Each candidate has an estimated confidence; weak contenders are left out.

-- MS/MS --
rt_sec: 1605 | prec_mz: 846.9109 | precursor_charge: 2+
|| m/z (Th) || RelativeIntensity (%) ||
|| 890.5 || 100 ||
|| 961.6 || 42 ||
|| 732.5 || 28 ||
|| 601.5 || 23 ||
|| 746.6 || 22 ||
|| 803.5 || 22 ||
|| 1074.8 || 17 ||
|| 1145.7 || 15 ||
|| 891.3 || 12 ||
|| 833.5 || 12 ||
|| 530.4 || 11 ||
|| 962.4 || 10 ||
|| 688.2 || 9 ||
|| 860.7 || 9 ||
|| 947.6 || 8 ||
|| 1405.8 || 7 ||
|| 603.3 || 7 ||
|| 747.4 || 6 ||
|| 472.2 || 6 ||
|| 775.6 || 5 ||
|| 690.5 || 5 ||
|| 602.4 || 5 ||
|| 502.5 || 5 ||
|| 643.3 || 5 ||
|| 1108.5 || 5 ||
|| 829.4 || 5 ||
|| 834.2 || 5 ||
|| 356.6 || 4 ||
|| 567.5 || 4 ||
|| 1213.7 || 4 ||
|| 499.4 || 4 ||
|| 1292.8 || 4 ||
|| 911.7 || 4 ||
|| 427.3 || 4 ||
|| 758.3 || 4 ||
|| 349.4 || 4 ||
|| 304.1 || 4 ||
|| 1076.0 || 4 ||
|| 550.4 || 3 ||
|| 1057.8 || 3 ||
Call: EAAEFALAGSDEDVLR [secure]
Modifications: none
Formula: C72H113N19O28
Theoretical neutral mass: 1691.8002 Da
Explained intensity: 80%
Cleavages seen: 9 of 15
Taxon: Streptomyces lividans
Order taken from the database: E1-E4, D11-E12, D13-V14, L15-R16
Matched peaks:
y4	502.5
b5-18	530.4
b6-18	601.5
b6-18 isotope	602.4
b7	732.5
y6	746.6
y6 isotope	747.4
a8	775.6
b8	803.5
y7	833.5
b9	860.7
y8	890.5
y8 isotope	891.3
b10	947.6
y9	961.6
y9 isotope	962.4
y10	1074.8
y10 isotope	1076.0
y11	1145.7
y12	1292.8
b14	1405.8

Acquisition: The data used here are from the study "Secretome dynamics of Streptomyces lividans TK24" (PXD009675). Taxonomy: Streptomyces lividans TK24. Recorded for this sample: strain: TK24; material: culture supernatant (secretome); medium: minimal medium; time: late-log exponential phase; method: in-solution digestion. Proteolysis was carried out with trypsin. Fragment ions were generated by CID. Fragment m/z values are accurate only to about 0.5.